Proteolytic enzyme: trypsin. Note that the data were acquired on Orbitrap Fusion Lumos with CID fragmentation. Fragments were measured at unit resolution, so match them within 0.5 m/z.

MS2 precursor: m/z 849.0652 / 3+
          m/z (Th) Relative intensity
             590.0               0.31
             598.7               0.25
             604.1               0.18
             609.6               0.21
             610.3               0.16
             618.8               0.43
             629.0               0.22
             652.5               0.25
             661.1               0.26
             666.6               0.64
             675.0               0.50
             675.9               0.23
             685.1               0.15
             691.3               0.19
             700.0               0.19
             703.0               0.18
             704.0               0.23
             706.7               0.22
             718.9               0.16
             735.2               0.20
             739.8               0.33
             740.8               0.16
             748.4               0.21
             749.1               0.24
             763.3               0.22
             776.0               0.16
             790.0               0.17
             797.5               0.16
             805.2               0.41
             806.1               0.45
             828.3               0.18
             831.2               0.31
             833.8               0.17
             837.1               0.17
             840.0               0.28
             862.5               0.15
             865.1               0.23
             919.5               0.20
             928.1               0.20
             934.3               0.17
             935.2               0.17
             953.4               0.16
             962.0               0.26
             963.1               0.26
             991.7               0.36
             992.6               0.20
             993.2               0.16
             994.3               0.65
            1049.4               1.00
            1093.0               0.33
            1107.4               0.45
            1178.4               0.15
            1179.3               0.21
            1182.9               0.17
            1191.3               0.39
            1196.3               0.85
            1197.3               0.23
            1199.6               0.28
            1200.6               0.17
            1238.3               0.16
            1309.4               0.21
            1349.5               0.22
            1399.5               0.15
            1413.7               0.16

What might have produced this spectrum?
FMHFINGFNQLFDENSNETIK
Assignment confidence: 99%

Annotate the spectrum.
598.7 y10²⁺; 604.1 y5; 618.8 b10²⁺; 675.0 b11²⁺; 691.3 y6; 739.8 b12-H2O²⁺; 749.1 b12²⁺; 790.0 b6; 805.2 y7; 806.1 b13²⁺; 928.1 b15²⁺; 934.3 y8; 935.2 y16²⁺; 991.7 y17²⁺; 994.3 b8; 1049.4 y9; 1093.0 b18²⁺; 1196.3 y10; 1197.3 y10 iso1; 1199.6 y20²⁺; 1309.4 y11; 1349.5 b11

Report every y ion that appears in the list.
y5, y6, y7, y8, y9, y10, y11, y16, y17 and y20.

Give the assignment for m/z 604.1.
The signal at m/z 604.1 corresponds to y5, namely the last 5 residues (NETIK), charge 1+.